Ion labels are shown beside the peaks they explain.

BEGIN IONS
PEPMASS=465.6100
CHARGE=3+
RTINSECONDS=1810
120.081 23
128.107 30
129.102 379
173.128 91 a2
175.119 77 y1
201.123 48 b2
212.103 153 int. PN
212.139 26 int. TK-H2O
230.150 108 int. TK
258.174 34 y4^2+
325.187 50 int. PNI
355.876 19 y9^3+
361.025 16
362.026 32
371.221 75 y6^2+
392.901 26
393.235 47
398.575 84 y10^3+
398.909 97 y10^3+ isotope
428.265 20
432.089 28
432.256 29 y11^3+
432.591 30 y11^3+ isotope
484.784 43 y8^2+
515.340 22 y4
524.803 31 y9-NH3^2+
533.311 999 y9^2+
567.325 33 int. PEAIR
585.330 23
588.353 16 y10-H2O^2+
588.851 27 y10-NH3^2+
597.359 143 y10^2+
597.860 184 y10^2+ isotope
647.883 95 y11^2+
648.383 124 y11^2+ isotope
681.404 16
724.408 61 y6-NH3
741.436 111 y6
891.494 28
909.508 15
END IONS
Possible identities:
  VTKPNIPEAIRR selected as M+1 - 90%
Calculated monoisotopic mass: 1392.8201 Da | Share of listed intensity explained: 80% | Cleavages seen: 7 of 11 | From protein: Erlin-2 (ERLIN2, O94905) | Position in protein: 170-181 | Residues whose order the peaks leave open: N5-I6, P7-E8, A9-R11

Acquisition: Source species: Homo sapiens. Digestion of the proteins employed trypsin. Precursor fragmentation: HCD.